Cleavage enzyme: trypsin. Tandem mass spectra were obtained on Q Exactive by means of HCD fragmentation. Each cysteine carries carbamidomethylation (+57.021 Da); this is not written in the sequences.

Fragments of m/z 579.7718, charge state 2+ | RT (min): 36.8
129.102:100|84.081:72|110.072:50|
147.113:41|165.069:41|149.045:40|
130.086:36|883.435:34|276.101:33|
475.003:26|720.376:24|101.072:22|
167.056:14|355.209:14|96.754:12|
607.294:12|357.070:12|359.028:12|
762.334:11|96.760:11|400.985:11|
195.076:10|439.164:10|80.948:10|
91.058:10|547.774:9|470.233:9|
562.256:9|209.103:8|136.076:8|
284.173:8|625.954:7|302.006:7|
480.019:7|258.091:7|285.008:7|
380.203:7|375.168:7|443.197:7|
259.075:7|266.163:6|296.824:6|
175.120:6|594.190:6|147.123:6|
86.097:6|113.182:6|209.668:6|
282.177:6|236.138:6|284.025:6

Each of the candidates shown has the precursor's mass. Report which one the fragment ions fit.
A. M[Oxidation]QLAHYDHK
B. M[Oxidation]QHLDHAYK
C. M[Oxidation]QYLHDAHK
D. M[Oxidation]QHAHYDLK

Answer: C

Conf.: 99%
Fragment ions: {"imm(K-NH3)": 84.081, "imm(L/I)": 86.097, "imm(Q)": 101.072, "imm(H)": 110.072, "y1-H2O": 129.102, "y1-NH3": 130.086, "imm(Y)": 136.076, "y1": 147.113, "b2-H2O": 258.091, "b2-NH3": 259.075, "y2-H2O": 266.163, "b2": 276.101, "y2": 284.173, "y3": 355.209, "b3-CH4SO": 375.168, "b3": 439.164, "y4": 470.233, "precursor-CH4SO 2+": 547.774, "y5": 607.294, "y6": 720.376, "y7": 883.435}